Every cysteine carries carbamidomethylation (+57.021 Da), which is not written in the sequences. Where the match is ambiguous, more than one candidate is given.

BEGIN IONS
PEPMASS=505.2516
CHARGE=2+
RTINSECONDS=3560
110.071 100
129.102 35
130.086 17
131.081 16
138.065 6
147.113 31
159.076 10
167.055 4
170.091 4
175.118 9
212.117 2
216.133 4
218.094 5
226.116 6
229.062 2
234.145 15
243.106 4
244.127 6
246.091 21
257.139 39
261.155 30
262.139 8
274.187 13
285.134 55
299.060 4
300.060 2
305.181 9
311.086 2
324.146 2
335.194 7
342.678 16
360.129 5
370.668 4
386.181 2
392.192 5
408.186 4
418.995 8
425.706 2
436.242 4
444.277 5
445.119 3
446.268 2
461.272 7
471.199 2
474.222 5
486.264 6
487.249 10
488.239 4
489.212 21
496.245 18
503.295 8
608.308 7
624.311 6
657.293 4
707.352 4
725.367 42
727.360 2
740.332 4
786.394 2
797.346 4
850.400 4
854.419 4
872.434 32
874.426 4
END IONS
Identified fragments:
imm. H 110.071
y1-18 129.102
y1-17 130.086
y1 147.113
y2-18 216.133
y2 234.145
a2 257.139
b2 285.134
y3 335.194
b3 386.181
y4 436.242
prec-18^2 496.245
b6-18 657.293
y7-18 707.352
y7 725.367
y8-18 854.419
y8 872.434
Peptide call: HFTSTTTSK, firm
Modifications: none
Formula: C43H68N12O16
Calculated monoisotopic mass: 1008.4876 Da
Precursor mass error: +1.0 ppm
Bond coverage: 7 of 8
Source protein: Insulin-like growth factor 1 receptor (IGF1R, P08069)
Observed mass: 1008.489 Da

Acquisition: Material from Homo sapiens was analysed. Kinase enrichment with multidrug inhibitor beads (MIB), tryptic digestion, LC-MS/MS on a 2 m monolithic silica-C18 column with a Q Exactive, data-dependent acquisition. Sample details: extract: multidrug inhibitor bead kinase enrichment; method: 2 m monolithic silica-C18 column, Q Exactive. The fragments were produced by HCD.